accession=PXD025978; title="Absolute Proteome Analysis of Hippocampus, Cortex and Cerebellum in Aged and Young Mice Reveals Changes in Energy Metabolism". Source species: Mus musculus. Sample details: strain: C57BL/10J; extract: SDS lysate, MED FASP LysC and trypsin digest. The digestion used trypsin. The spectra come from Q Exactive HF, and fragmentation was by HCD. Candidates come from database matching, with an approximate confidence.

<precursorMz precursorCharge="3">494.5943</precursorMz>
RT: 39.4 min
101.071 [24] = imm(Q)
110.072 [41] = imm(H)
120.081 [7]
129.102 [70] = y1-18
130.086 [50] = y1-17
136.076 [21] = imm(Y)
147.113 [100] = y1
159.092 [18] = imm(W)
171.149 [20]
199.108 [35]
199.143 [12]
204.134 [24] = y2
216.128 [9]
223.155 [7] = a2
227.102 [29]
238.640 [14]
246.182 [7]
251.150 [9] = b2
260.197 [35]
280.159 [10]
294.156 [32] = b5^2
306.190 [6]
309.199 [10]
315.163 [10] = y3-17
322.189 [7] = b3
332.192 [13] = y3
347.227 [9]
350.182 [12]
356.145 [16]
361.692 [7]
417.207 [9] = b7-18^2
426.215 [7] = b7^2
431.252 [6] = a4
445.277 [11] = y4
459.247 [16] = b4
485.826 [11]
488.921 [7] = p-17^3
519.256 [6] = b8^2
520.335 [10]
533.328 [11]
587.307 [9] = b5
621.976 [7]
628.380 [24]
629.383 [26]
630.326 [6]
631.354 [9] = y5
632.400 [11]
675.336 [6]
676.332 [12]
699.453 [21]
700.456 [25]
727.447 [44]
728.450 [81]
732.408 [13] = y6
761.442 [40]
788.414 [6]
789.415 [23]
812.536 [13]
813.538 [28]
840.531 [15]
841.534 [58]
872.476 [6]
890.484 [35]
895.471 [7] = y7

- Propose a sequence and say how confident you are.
  * HLAHQYTWIQGK | very strong